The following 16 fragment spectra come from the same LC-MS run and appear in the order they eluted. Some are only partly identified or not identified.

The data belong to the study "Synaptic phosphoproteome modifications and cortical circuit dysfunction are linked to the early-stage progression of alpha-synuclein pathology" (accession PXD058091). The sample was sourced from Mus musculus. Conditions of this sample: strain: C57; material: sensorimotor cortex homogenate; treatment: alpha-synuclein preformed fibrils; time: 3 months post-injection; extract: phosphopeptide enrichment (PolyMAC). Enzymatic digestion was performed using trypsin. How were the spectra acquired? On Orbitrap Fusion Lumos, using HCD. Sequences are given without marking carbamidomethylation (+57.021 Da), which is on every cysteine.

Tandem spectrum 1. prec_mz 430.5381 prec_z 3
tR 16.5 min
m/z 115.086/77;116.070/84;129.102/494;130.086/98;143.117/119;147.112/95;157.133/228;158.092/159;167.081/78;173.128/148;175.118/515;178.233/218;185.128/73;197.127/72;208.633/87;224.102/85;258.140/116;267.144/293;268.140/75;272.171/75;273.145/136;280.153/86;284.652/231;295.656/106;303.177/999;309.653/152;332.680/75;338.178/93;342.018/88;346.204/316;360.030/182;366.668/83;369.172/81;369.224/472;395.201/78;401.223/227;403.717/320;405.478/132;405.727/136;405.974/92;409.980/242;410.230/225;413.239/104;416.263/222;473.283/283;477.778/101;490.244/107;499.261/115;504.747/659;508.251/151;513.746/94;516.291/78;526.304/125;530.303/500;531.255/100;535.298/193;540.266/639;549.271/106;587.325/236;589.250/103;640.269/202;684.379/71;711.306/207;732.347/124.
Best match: TVHTS[Phospho]PGGGLGAR
P(correct): 0.80
Lower-ranked matches: TVHT[Phospho]SPGGGLGAR (0.15)
Positional isomers that this scan does not fully resolve.
From protein: Phospholipid phosphatase-related protein type 4 (Plppr4, Q7TME0)
Position in protein: 33-45
Organism: Mus musculus
Fragment ions under the best match: y3 303.177, y1 175.118, y6 530.303, y5 473.283, y7 587.325, y4 416.263, y1-NH3 158.092, b5-H3PO4 508.251, a2 173.128, b3 338.178, y4(2+) 208.633, y8 684.379

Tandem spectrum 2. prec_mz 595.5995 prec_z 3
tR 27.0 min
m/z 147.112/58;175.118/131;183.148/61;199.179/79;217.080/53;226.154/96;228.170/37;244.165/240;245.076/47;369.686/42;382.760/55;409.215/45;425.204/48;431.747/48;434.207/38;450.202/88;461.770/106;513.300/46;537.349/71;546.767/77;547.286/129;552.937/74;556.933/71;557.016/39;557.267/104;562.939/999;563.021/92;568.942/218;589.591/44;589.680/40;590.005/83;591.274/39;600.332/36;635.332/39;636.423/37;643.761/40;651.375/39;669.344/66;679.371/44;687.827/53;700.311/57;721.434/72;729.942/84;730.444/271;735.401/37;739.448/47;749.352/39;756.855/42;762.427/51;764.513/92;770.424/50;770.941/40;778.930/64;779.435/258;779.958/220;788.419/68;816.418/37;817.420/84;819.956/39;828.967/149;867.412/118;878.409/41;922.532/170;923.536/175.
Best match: RSS[Phospho]GREEDEEELLR
P(correct): 0.55
Lower-ranked matches: RS[Phospho]SGREEDEEELLR (0.35)
Positional isomers that this scan does not fully resolve.
From protein: Actin-binding LIM protein 1 (Ablim1, Q8K4G5)
Position in protein: 669-682
Organism: Mus musculus
Fragment ions under the best match: parent-H3PO4(3+) 562.939, y1 175.118, b8-H3PO4(2+) 450.202, y6 788.419, b12-H3PO4(2+) 700.311, y11(2+) 687.827, y4-NH3 513.300, parent-H2O(3+) 589.591, b13-H3PO4(2+) 756.855, b11-H3PO4(2+) 643.761

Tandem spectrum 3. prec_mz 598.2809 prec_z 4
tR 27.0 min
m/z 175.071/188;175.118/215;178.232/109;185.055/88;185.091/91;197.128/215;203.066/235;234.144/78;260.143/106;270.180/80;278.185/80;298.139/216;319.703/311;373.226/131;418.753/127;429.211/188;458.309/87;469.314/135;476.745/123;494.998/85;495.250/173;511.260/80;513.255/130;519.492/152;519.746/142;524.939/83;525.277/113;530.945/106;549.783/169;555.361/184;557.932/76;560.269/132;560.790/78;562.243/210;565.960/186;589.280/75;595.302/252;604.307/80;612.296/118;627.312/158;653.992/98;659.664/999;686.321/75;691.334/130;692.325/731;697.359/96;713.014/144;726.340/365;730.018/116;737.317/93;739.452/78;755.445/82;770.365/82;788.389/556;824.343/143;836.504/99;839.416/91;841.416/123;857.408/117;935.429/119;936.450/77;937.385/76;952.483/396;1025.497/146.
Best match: DSLPSGPREEAKPAS[Phospho]PSSVQDR
P(correct): 0.90
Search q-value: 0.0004
From protein: Transport and Golgi organization protein 1 homolog (Mia3, Q8BI84)
Position in protein: 1901-1922
Organism: Mus musculus
Fragment ions: y19(3+) 692.325, y7 788.389, y13(2+) 726.340, b2 203.066, b3-H2O 298.139, y1 175.118, y10(2+) 562.243, a2 175.071, y8-H3PO4(2+) 429.211, y19(4+) 519.492, y10-H3PO4 1025.497, y19(4+) M+1 519.746, y6 691.334, y10-H3PO4(2+) 513.255, y8-H3PO4 857.408, y20(3+) 730.018, b2-H2O 185.055, y5 604.307, y8-H2O 937.385

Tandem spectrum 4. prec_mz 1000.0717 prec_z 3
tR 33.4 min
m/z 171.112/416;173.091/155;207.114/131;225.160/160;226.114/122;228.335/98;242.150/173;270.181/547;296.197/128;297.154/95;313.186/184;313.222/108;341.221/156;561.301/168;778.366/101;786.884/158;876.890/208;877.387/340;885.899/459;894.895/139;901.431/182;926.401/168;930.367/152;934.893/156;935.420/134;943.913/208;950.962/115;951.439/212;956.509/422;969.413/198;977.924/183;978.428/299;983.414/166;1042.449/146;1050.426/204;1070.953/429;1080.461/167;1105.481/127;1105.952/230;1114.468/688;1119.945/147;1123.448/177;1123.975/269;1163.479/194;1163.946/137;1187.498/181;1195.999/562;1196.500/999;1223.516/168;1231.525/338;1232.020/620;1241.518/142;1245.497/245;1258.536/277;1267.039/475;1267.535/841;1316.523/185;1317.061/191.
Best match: GLVAAYSGES[Phospho]DS[Phospho]EEEQERGGPEREEK
P(correct): 0.65
Lower-ranked matches: GLVAAYS[Phospho]GESDS[Phospho]EEEQERGGPEREEK (0.15); something unlisted (0.20)
Positional isomers that this scan does not fully resolve.
From protein: RNA-binding protein 10 (Rbm10, Q99KG3)
Position in protein: 727-752
Organism: Mus musculus
Fragment ions under the best match: b3 270.181, y15-H3PO4(2+) 885.899, b2 171.112, b21-H3PO4(2+) 1105.952, y20-H3PO4(2+) 1163.479, y8 901.431, y4 561.301, y16-H2O(2+) 983.414, y15(2+) 934.893, b4 341.221, y19-H3PO4(2+) 1119.945, a4 313.222, y13-NH3(2+) 778.366

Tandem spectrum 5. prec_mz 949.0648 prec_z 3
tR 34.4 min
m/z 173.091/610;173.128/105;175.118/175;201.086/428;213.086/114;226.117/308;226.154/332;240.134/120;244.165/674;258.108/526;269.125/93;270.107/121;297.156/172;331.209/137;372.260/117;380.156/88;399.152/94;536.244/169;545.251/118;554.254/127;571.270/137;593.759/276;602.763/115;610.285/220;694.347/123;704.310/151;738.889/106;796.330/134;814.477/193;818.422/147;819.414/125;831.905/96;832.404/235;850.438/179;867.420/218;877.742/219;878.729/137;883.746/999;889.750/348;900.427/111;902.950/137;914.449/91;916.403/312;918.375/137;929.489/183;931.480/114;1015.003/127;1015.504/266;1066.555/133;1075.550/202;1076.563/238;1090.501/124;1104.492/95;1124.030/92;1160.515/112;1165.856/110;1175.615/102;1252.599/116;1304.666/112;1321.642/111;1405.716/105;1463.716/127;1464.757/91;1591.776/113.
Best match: RTGES[Phospho]ARSEDDAAS[Phospho]GEHDIQIEGVR
P(correct): 0.35
Lower-ranked matches: RTGESARS[Phospho]EDDAAS[Phospho]GEHDIQIEGVR (0.30); RT[Phospho]GESARSEDDAAS[Phospho]GEHDIQIEGVR (0.25)
Positional isomers that this scan does not fully resolve.
From protein: Synaptic vesicle 2-related protein (Svop, Q8BFT9)
Position in protein: 18-42
Organism: Mus musculus
Fragment ions under the best match: parent-H3PO4(3+) 916.403, b11-H3PO4(2+) 593.759, y7 814.477, y8 929.489, y1 175.118, b10-H3PO4(2+) 536.244, y3 331.209, y9 1066.555, y14-H3PO4 1463.716, y12-H3PO4 1321.642

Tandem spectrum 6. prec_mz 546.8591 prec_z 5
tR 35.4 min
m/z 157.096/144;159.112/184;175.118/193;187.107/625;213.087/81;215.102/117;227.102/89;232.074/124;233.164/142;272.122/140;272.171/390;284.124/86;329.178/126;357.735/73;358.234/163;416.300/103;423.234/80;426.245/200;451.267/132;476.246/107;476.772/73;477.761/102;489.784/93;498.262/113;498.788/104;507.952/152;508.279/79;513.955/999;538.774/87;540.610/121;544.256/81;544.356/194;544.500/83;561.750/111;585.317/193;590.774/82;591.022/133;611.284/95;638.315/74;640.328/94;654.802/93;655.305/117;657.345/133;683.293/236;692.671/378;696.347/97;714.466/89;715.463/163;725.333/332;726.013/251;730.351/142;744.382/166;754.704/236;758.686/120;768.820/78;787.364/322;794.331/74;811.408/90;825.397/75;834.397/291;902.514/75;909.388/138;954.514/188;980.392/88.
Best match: GVDVSVGSQHEDRKDS[Phospho]PISPHFTR
P(correct): 0.60
Lower-ranked matches: GVDVS[Phospho]VGSQHEDRKDSPISPHFTR (0.15); GVDVSVGS[Phospho]QHEDRKDSPISPHFTR (0.10)
Positional isomers that this scan does not fully resolve.
From protein: Lipopolysaccharide-responsive and beige-like anchor protein (Lrba, Q9ESE1)
Position in protein: 964-987
Organism: Mus musculus
Fragment ions under the best match: y18(3+) 725.333, y20(3+) 787.364, y1 175.118, y8 954.514, y6 744.382, b2 157.096, b3 272.122, y5 657.345, y5(2+) 329.178, y8(2+) 477.761, y5-NH3 640.328, b9-H2O 811.408, y3 423.234

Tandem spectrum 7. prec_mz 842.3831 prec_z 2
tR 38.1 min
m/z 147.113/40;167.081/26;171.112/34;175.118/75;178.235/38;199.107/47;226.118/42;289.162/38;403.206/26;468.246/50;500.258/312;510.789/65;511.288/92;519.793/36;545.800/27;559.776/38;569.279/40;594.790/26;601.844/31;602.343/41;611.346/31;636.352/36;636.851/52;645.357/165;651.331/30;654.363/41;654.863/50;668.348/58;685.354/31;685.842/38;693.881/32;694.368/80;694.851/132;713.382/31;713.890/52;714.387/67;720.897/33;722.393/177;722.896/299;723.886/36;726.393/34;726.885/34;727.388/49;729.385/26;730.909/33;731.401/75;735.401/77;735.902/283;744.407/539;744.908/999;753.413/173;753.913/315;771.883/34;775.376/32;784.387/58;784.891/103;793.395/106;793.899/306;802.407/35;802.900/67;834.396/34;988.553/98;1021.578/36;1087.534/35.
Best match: T[Phospho]PSISPVRVS[Phospho]PNNR
P(correct): 0.50
Lower-ranked matches: TPSIS[Phospho]PVRVS[Phospho]PNNR (0.35); TPS[Phospho]ISPVRVS[Phospho]PNNR (0.10)
Positional isomers that this scan does not fully resolve.
From protein: Catenin delta-2 (Ctnnd2, O35927)
Position in protein: 1078-1091
Organism: Mus musculus
Fragment ions under the best match: y4 500.258, parent-H3PO4(2+) 793.395, y1 175.118, y9-H3PO4(2+) 510.789, y6-H3PO4 668.348, y12-H3PO4(2+) M+1 654.863, b5-H3PO4 468.246, y12-H3PO4(2+) 654.363, y5-H3PO4 569.279, y9(2+) 559.776, y2 289.162, y3 403.206

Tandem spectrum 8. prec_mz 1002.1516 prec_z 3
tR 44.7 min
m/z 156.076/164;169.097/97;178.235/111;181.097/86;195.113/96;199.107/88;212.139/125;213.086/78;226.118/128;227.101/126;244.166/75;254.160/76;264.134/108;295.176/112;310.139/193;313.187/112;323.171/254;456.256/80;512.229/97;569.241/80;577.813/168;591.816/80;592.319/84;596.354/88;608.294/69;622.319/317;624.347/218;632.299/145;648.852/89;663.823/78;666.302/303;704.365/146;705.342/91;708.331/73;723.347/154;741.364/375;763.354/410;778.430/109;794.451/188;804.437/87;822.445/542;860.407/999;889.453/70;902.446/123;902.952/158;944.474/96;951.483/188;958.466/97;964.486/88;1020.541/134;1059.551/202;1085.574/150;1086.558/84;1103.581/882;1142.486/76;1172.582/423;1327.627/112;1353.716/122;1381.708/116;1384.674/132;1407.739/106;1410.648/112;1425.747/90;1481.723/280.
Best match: RPTTPAPTPTT[Phospho]PPQPPDPSKPPPGPMQH
P(correct): 0.98
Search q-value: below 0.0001
From protein: E3 ubiquitin-protein ligase PPP1R11 (Ppp1r11, A5A4Y9)
Position in protein: 104-131
Organism: Mus musculus
Fragment ions: y8 860.407, b11-H3PO4 1103.581, b8 822.445, y11 1172.582, y7 763.354, y14(2+) 741.364, PPDPSK internal 622.319, y6 666.302, y14 1481.723, PPQ internal 323.171, b6 624.347, PPD internal 310.139, a8 794.451, y1 156.076, y17(2+) M+1 902.952, b7-NH3 704.365, PPQPPD internal 632.299, b10 1020.541, y13 1384.674, PQ internal 226.118, y17(2+) 902.446, PSK internal 313.187, PSK-H2O internal 295.176, y4 512.229, PA internal 169.097, PP internal 195.113, b14-H3PO4 1425.747, a6 596.354, PT internal 199.107, b8-H2O 804.437, PT-H2O internal 181.097, b4 456.256, PD internal 213.086, b2 254.160

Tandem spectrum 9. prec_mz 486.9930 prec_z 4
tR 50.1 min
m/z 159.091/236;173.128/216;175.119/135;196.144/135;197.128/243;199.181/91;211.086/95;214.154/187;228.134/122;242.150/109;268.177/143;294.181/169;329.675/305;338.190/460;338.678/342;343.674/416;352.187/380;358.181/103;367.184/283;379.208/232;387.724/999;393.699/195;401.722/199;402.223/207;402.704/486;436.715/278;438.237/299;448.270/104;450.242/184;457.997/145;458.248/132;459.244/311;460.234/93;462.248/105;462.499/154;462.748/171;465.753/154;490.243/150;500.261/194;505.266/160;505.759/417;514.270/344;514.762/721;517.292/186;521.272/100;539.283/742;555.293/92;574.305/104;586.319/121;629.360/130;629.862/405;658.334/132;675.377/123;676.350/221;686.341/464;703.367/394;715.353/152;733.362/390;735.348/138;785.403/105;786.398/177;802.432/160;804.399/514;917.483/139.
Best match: KRYS[Phospho]WVQLAGHTGSFK
P(correct): 0.99
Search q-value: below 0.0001
From protein: Inositol-trisphosphate 3-kinase A (Itpka, Q8R071)
Position in protein: 182-197
Organism: Mus musculus
Fragment ions: y5 539.283, y10-NH3(2+) 514.762, y8 804.399, y8(2+) 402.704, b5-H3PO4 703.367, y7 733.362, b5-H3PO4(2+) 352.187, y10-H2O(2+) 514.270, y6(2+) 338.678, y9(2+) 459.244, y6-H2O(2+) 329.675, y4 438.237, y7(2+) 367.184, imm(W) 159.091, LAGH internal 379.208, y6 676.350, b6-H3PO4(2+) M+1 402.223, b6-H3PO4(2+) 401.722, y8-H2O(2+) 393.699, QL-CO internal 214.154, b4-H3PO4 517.292, y9-H2O(2+) 450.242, y8-H2O 786.398, parent-H3PO4(4+) M+1 462.748, y2 294.181, b6-H3PO4 802.432, parent-H3PO4(4+) 462.499, b7-H3PO4(2+) 465.753, y7-H2O 715.353, b2-NH3 268.177, y9 917.483, y6-H2O 658.334, VQ internal 228.134, b10-H3PO4(2+) 586.319, QL internal 242.150, b3 448.270, y7-H2O(2+) 358.181, y5-H2O 521.272

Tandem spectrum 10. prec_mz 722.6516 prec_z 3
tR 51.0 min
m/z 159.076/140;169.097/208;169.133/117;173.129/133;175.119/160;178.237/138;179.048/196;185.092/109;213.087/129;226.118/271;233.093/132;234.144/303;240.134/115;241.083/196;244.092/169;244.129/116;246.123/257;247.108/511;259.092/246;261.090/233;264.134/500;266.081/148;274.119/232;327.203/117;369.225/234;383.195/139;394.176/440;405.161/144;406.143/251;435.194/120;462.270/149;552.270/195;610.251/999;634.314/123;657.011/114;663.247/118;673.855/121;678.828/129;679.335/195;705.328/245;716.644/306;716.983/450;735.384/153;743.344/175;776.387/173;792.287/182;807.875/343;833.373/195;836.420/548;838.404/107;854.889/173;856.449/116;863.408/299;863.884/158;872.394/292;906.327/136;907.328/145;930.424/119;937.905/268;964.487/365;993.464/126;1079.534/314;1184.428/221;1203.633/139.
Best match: QYMEEENYDKIISECSK
P(correct): 0.99
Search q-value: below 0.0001
Fragment ions: y5 610.251, y7 836.420, a2 264.134, parent-NH3(3+) 716.983, y3 394.176, y13(2+) 807.875, y9 1079.534, parent-H2O(3+) 716.644, y2 234.144, y14(2+) 872.394, y15(2+) 937.905, b3-NH3 406.143, EE internal 259.092, y6-H2O 705.328, ME internal 261.090, b2-H2O 274.119, b9-H2O 1184.428, EE-H2O internal 241.083, y11(2+) M+1 679.335, b6-H2O 792.287, y12(2+) 743.344, EN internal 244.092, y14-NH3(2+) 863.884, b7-NH3 907.328, b3-H2O 405.161, b7-H2O 906.327, y11(2+) 678.828, b5-H2O 663.247, DK internal 244.129

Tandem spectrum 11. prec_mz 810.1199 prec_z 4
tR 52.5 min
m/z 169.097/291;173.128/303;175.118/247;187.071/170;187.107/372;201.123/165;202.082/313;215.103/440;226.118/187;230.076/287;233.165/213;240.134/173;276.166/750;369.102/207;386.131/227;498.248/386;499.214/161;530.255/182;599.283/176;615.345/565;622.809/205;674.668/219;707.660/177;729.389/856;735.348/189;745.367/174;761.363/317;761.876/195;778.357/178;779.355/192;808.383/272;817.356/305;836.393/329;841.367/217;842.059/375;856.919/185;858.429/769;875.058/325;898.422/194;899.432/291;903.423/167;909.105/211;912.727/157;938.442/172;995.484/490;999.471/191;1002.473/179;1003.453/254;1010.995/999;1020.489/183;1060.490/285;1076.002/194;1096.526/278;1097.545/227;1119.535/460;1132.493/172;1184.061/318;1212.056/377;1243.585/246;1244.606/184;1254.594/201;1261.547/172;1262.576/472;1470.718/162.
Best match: VDNSSLTGESEPQT[Phospho]RSPEFTHENPLETR
P(correct): 0.45
Lower-ranked matches: VDNSSLTGESEPQTRS[Phospho]PEFTHENPLETR (0.40); something unlisted (0.15)
Positional isomers that this scan does not fully resolve.
From protein: Sodium/potassium-transporting ATPase subunit alpha-2 (Atp1a2, Q6PIE5)
Position in protein: 211-238
Organism: Mus musculus
Fragment ions under the best match: y17-H3PO4(2+) 1010.995, y6 729.389, y7 858.429, y2 276.166, y5 615.345, y8 995.484, y22-H3PO4(2+) 1262.576, b2 215.103, y8(2+) 498.248, y21-H3PO4(2+) 1212.056, a2 187.107, NS internal 202.082, SL-CO internal 173.128, DN internal 230.076, y9 1096.526, y1 175.118, y10 1243.585, b15(2+) 841.367, y12(2+) 735.348, PQ internal 226.118, y14(2+) 856.919, GE internal 187.071, SL internal 201.123

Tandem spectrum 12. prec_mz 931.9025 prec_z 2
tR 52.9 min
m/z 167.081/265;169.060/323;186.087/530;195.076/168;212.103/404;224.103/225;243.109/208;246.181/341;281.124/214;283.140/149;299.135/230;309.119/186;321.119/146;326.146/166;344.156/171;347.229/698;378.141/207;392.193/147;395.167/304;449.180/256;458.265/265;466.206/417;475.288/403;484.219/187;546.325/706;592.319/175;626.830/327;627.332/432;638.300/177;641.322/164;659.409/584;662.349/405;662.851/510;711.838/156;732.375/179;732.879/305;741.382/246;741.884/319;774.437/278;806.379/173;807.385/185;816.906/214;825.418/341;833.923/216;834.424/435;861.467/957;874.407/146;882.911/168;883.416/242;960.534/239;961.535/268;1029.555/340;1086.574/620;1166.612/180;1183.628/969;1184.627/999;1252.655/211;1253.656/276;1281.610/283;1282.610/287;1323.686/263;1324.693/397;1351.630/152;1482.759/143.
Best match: GQGTAS[Phospho]PGS[Phospho]VSDLAQTVK
P(correct): 0.98
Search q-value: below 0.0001
From protein: Adenylate cyclase type 9 (Adcy9, P51830)
Position in protein: 605-622
Organism: Mus musculus
Fragment ions: y12-H3PO4 M+1 1184.627, y12-H3PO4 1183.628, y8 861.467, y5 546.325, y3 347.229, y11-H3PO4 1086.574, y6 659.409, b2 186.087, y4 475.288, y2 246.181, y10-H3PO4 1029.555, b2-NH3 169.060, y12 M+1 1282.610, y12 1281.610, y7 774.437, y9 M+1 961.535, y4-NH3 458.265, parent-H3PO4(2+) M+1 883.416, y9 960.534, b3 243.109, b6-H3PO4 484.219, y12-H3PO4(2+) 592.319, b4 344.156, parent-H3PO4(2+) 882.911, b4-H2O 326.146

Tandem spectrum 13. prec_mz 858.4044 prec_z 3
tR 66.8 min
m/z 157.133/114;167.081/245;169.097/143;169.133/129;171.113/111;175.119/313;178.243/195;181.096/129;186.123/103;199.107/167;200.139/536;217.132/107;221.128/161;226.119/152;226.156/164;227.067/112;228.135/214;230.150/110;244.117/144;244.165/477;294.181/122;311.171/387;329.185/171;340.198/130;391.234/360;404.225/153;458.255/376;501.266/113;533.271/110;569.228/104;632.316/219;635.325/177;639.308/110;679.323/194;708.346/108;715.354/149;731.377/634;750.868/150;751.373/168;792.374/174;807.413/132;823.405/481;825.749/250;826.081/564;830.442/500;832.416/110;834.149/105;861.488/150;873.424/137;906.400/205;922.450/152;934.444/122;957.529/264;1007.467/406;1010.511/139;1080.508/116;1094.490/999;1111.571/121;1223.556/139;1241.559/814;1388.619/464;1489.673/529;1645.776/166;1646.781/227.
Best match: KGESVMVVPTLS[Phospho]EEEAKQCFPK
P(correct): 0.70
Lower-ranked matches: KGESVMVVPT[Phospho]LSEEEAKQCFPK (0.20)
Positional isomers that this scan does not fully resolve.
From protein: Peroxiredoxin-6 (Prdx6, O08709)
Position in protein: 183-204
Organism: Mus musculus
Fragment ions under the best match: b7 731.377, parent-H3PO4(3+) M+1 826.081, b8 830.442, y14-H3PO4(2+) 823.405, y2 244.165, y3 391.234, parent-H3PO4(3+) 825.749, y14-H3PO4 M+1 1646.781, y5 679.323, y14-H3PO4 1645.776, y2-H2O 226.156, b2-NH3 169.097, y6 807.413, b5 501.266, b2 186.123
Looks chimeric with: NITFFSTNCVEGTAR [z=2] - y1 175.119, b2 228.135, y4 404.225, y5 533.271, y10 1094.490, y11 1241.559, y12 1388.619, y13 1489.673

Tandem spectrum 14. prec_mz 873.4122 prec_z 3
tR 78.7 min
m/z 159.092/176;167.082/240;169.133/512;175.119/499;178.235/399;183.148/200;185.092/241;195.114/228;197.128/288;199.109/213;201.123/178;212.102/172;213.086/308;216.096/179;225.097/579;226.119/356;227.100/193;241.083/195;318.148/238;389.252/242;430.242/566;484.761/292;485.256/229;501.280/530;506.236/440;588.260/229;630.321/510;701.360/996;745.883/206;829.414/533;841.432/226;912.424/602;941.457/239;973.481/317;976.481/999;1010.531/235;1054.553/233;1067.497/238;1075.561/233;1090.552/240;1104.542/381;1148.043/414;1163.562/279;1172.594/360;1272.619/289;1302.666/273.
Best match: S[Phospho]NSAPLIHGLSDSSPVFQAEAPSAR
P(correct): 0.60
Lower-ranked matches: SNS[Phospho]APLIHGLSDSSPVFQAEAPSAR (0.20); something unlisted (0.20)
Positional isomers that this scan does not fully resolve.
Fragment ions under the best match: y9 976.481, y7 701.360, y4 430.242, y8 829.414, y5 501.280, y6 630.321, y1 175.119, y11 1172.594, y10 1075.561

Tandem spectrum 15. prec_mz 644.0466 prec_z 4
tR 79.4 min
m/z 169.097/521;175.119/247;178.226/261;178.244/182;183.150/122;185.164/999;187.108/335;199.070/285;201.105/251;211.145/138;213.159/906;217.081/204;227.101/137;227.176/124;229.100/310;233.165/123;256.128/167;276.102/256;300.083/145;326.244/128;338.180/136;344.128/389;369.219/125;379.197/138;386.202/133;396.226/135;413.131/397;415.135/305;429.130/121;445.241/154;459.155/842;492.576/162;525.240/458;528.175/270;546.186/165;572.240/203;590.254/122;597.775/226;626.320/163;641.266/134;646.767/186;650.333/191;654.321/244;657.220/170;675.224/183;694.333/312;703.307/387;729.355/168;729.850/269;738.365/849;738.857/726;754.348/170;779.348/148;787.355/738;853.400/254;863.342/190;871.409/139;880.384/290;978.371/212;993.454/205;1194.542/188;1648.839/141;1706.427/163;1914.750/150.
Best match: LVLPMDDSEPALNSLDDTRHS[Phospho]PA
P(correct): 0.95
From protein: Sodium/hydrogen exchanger 6 (Slc9a6, A1L3P4)
Position in protein: 680-702
Organism: Mus musculus
Fragment ions: a2 185.164, b2 213.159, y14-H3PO4(2+) 738.365, PMDD internal 459.155, y14(2+) 787.355, y2-H2O 169.097, y14(3+) 525.240, PMD internal 344.128, y12(2+) 703.307, y2 187.108, PM internal 229.100, y8-H3PO4 880.384, SE-H2O internal 199.070, PM-CO internal 201.105, y12-H3PO4(2+) 654.321, y11-H3PO4(2+) 597.775, y8 978.371, SE internal 217.081, y6-H3PO4 650.333, y7 863.342, y11-H3PO4 1194.542, y11(2+) 646.767, y3-H3PO4 256.128, PMDDS internal 546.186, LP internal 211.145, EP internal 227.101, PALN internal 396.226, ALNS internal 386.202, b3 326.244, LP-CO internal 183.150

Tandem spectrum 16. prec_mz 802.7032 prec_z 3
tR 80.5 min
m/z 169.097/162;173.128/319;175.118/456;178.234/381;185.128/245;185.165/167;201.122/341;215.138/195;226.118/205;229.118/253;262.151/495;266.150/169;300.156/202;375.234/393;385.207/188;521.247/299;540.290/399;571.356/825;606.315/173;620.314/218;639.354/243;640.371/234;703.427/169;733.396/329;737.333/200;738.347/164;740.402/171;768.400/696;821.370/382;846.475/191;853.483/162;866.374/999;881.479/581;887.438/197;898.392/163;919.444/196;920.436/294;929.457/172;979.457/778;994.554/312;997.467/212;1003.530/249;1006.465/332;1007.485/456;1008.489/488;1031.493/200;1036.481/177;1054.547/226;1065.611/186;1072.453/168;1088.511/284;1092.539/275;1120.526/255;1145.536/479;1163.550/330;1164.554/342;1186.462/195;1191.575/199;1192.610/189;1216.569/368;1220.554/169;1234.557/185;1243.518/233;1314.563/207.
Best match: GRSGS[Phospho]IVELLAGGGSSCS[Phospho]PVLSR
P(correct): 0.65
Lower-ranked matches: GRS[Phospho]GSIVELLAGGGSSCS[Phospho]PVLSR (0.30)
Positional isomers that this scan does not fully resolve.
From protein: Huntingtin (Htt, P42859)
Position in protein: 394-416
Organism: Mus musculus
Fragment ions under the best match: b8 866.374, y5 571.356, b9 979.457, b8-H3PO4 768.400, b9-H3PO4 881.479, y2 262.151, y12-H3PO4 1145.536, y1 175.118, b6-H3PO4 540.290, y3 375.234, y13-H3PO4 1216.569, LS internal 201.122, LS-CO internal 173.128, b10-H3PO4 994.554, y11-H3PO4 1088.511, b10 1092.539, VE internal 229.118, LA internal 185.128, b7-H3PO4 639.354, y6-H3PO4 640.371, y12 1243.518, y13 1314.563, b7 737.333, y10-H3PO4 1031.493, y8-H3PO4 887.438, b11-H3PO4 1065.611, y9 1072.453, y6 738.347, y7 898.392